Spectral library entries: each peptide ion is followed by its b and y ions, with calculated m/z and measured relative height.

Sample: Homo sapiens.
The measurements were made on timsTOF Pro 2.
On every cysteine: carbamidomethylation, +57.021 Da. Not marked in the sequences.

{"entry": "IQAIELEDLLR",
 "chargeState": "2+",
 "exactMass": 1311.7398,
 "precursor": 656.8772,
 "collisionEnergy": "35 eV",
 "peaks": [[242.15, 0.29, "b2"], [313.19, 0.23, "b3"], [401.29, 0.11, "y3"], [516.31, 0.37, "y4"], [555.31, 0.21, "b5"], [645.36, 0.23, "y5"], [758.44, 0.79, "y6"], [797.44, 0.23, "b7"], [887.48, 1.00, "y7"], [1000.57, 0.71, "y8"], [1071.60, 0.39, "y9"], [1199.66, 0.27, "y10"]]}

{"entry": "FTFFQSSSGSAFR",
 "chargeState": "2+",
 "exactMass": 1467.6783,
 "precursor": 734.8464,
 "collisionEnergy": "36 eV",
 "peaks": [[249.12, 0.55, "b2"], [393.22, 0.11, "y3"], [396.19, 0.73, "b3"], [480.26, 0.59, "y4"], [537.28, 0.24, "y5"], [543.26, 0.80, "b4"], [624.31, 0.35, "y6"], [671.32, 0.68, "b5"], [711.34, 0.38, "y7"], [758.35, 0.92, "b6"], [798.37, 0.65, "y8"], [926.43, 1.00, "y9"], [1073.50, 0.26, "y10"], [1220.57, 0.75, "y11"]]}

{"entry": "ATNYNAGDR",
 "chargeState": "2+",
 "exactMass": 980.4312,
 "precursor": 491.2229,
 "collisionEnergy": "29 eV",
 "peaks": [[347.17, 0.39, "y3"], [418.20, 0.48, "y4"], [532.25, 1.00, "y5"], [695.31, 0.59, "y6"], [809.35, 0.52, "y7"], [910.40, 0.43, "y8"]]}

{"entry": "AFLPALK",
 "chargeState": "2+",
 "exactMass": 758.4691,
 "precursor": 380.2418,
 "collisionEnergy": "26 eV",
 "peaks": [[260.20, 0.25, "y2"], [331.23, 0.76, "y3"], [332.20, 0.32, "b3"], [428.29, 0.93, "y4"], [429.25, 0.43, "b4"], [541.37, 1.00, "y5"], [688.44, 0.71, "y6"]]}

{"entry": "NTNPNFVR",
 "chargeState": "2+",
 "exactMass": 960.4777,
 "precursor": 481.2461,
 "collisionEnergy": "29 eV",
 "peaks": [[216.10, 0.36, "b2"], [274.19, 0.35, "y2"], [330.14, 0.18, "b3"], [421.26, 0.34, "y3"], [535.30, 0.27, "y4"], [632.35, 1.00, "y5"], [688.30, 0.30, "b6"], [746.39, 0.72, "y6"], [847.44, 0.42, "y7"]]}